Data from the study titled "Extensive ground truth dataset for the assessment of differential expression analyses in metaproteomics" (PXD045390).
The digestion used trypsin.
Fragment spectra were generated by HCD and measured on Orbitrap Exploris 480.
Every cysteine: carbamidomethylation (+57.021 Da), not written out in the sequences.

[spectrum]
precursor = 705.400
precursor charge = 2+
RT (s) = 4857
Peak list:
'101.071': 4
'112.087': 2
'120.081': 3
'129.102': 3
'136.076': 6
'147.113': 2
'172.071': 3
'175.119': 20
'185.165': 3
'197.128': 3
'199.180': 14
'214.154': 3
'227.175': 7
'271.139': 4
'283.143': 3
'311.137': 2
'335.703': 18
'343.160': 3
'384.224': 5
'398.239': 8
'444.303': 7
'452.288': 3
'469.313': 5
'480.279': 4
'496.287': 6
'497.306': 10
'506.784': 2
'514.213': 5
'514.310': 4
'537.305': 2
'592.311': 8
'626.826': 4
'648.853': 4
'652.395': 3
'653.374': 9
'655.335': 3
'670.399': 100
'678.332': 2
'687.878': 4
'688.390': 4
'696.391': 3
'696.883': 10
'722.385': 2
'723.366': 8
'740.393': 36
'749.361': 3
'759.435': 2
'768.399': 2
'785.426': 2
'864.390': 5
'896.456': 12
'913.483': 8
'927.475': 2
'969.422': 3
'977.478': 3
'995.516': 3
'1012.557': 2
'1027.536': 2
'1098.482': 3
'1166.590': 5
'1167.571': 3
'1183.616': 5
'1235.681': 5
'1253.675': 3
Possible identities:
  LIGNVGADPEIRR: very high, 99%
Cleavages seen: 8 of 12; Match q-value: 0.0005; Observed mass: 1408.785 Da; Residues whose order the peaks leave open: G3-N4, G6-A7, P9-E10, I11-R12
Matched peaks:
670.399	y5+
740.393	b8+
175.119	y1+
199.180	a2+
896.456	y8-NH3+
696.883	precursor-NH3++
497.306	b5+
653.374	y5-NH3+
723.366	b8-NH3+
913.483	y8+
592.311	y11++
398.239	b4+
227.175	b2+
444.303	y3+
496.287	internal PEIR
1166.590	y11-NH3+
1235.681	b12+
469.313	a5+
1183.616	y11+
384.224	internal IGNV
480.279	b5-NH3+
271.139	internal GNV
648.853	y12++
696.391	precursor-H2O++
343.160	internal VGAD
172.071	internal GN
995.516	y9-NH3+
537.305	b6-NH3+
722.385	b8-H2O+
768.399	y6-NH3+
785.426	y6+
1012.557	y9+
506.784	y9++
112.087	imm R-NH3